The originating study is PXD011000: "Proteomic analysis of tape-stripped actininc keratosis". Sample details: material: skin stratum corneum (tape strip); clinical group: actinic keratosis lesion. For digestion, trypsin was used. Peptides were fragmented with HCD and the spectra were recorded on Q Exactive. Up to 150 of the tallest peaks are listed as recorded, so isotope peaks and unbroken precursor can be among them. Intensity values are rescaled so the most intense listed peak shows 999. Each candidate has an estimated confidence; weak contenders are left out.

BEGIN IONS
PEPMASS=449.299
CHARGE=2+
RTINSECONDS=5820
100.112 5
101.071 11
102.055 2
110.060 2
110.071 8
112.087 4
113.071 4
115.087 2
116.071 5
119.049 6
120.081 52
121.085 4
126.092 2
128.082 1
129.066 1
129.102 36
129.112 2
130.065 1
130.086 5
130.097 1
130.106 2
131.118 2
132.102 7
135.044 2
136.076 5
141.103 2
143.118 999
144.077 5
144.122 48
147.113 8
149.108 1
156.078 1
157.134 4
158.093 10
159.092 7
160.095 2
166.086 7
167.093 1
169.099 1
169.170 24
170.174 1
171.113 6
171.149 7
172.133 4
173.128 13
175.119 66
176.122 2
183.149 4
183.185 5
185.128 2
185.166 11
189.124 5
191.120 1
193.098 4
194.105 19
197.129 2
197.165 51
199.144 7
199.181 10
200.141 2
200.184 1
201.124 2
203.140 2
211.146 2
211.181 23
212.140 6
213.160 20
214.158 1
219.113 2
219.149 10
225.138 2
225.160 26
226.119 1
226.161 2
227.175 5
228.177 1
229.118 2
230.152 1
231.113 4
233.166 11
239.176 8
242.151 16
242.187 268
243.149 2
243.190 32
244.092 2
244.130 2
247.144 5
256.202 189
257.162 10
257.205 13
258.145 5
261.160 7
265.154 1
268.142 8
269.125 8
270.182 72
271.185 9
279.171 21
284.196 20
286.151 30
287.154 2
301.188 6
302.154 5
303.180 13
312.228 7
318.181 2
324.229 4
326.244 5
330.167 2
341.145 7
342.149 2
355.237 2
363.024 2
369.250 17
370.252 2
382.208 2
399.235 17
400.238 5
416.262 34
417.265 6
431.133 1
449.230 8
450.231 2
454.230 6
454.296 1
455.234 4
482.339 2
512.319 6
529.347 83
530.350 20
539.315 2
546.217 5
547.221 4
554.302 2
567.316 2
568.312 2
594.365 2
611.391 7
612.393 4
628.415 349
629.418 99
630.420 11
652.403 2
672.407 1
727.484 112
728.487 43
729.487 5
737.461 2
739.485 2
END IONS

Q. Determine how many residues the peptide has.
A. A total of 7 residues.

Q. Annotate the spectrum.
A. imm Q = 101.071; imm R-17 = 112.087; imm R = 129.112; a1 = 143.118; a1 M+1 = 144.122; y1-17 = 158.093; b1 = 171.113; internal-VV-28 = 171.149; y1 = 175.119; y1 M+1 = 176.122; internal-VL-28 = 185.166; internal-VV = 199.144; internal-LL-28 = 199.181; internal-LL-28 M+1 = 200.184; internal-VL = 213.160; internal-LQ-28 = 214.158; internal-LL = 227.175; internal-LL M+1 = 228.177; internal-LQ = 242.151; a2 = 242.187; a2 M+1 = 243.190; b2 = 270.182; b2 M+1 = 271.185; y2-17 = 286.151; y2-17 M+1 = 287.154; y2 = 303.180; internal-VVL = 312.228; internal-VLL = 326.244; internal-LLQ = 355.237; b3 = 369.250; b3 M+1 = 370.252; y3-17 = 399.235; y3-17 M+1 = 400.238; y3 = 416.262; y3 M+1 = 417.265; b4 = 482.339; y4-17 = 512.319; y4 = 529.347; y4 M+1 = 530.350; y5-17 = 611.391; y5-17 M+1 = 612.393; y5 = 628.415; y5 M+1 = 629.418; y5 M+2 = 630.420; y6 = 727.484; y6 M+1 = 728.487; y6 M+2 = 729.487

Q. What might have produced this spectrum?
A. [Carbamidomethyl]-IVVLLQR
ID confidence: 90%

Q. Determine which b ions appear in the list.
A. b1, b2, b3 and b4.

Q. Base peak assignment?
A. m/z 143.118, ion a1, the first residue (I), charge 1+, minus CO.

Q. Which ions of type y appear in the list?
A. y1, y2, y3, y4, y5 and y6.